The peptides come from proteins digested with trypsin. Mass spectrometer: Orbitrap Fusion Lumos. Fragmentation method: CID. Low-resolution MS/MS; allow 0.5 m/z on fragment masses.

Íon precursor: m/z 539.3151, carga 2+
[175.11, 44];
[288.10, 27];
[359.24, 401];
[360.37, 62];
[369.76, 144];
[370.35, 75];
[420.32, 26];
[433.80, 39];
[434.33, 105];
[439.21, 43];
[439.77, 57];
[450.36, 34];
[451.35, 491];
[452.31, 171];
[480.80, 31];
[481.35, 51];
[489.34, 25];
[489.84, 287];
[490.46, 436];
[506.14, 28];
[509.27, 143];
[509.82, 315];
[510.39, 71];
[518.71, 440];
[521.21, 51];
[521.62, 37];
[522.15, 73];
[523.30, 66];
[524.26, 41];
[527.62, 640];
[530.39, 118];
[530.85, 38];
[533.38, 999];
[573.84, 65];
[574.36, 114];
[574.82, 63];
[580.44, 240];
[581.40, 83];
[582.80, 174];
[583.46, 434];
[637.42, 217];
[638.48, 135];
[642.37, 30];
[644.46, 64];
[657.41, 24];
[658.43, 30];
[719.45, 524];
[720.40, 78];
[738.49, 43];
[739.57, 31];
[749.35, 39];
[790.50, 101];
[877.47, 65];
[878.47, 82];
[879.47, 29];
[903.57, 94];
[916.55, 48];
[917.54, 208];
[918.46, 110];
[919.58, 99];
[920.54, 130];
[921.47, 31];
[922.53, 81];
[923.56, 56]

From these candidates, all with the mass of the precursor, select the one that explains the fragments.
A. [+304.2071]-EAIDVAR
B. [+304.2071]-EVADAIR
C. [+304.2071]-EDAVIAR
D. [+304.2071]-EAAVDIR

The answer is B. Match counts for b and y ions: 4 for A, 9 for B, 6 for C and 6 for D.

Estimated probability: 90%
Peak identities:
175.11  y1
288.10  y2
359.24  y3
360.37  y3 13C
434.33  b1
530.39  precursor-18^2
533.38  b2
644.46  y6
719.45  b4
720.40  b4 13C
790.50  b5
903.57  b6